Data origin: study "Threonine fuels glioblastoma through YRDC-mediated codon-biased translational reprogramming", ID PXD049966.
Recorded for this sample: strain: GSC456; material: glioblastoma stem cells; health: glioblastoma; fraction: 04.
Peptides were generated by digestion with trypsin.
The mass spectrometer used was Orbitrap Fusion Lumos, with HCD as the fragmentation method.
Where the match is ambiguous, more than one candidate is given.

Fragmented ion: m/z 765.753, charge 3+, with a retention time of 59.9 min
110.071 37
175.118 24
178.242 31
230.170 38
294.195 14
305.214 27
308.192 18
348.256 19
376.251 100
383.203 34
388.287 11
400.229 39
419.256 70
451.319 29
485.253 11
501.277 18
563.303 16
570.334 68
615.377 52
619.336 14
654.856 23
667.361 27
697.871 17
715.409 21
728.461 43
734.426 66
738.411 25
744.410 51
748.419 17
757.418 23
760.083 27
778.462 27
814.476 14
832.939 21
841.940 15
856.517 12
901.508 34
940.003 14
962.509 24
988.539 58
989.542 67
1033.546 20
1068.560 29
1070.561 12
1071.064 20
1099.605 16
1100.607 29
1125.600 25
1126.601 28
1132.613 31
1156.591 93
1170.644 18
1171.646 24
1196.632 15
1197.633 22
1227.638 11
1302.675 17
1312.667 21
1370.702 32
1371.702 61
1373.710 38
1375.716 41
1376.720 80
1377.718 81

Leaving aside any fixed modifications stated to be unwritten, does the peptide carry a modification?
Yes. What should be reported: a TMTpro tag on the N-terminus.

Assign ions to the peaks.
m/z 175.118: y1 +R
m/z 400.229: y3 +PQ
m/z 501.277: y4 +T
m/z 715.409: y6 +TI
m/z 814.476: y7 +V
m/z 901.508: y8 +S
m/z 988.539: y9 +S
m/z 1125.600: y10 +H
m/z 563.303: y10++
m/z 1196.632: y11 +A
m/z 419.256: b1 +[TMTpro]-N
m/z 615.377: b3 +PV
m/z 728.461: b4 +L
m/z 856.517: b5 +Q
m/z 1099.605: b7 +QD
m/z 1170.644: b8 +A
m/z 697.871: b10++ +HS
m/z 383.203: y3-NH3
m/z 1376.720: b10-H2O
m/z 940.003: b15-NH3++
m/z 110.071: imm(H)
m/z 305.214: intact tag
m/z 989.542: y9 isotope
m/z 1126.601: y10 isotope
m/z 1171.646: b8 isotope
m/z 1197.633: y11 isotope
m/z 1377.718: b10-H2O isotope

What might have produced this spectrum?
[TMTpro]-NPVLQQDAHSSVTITPQR, probability 99%

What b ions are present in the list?
b1, b3, b4, b5, b7, b8 and b10.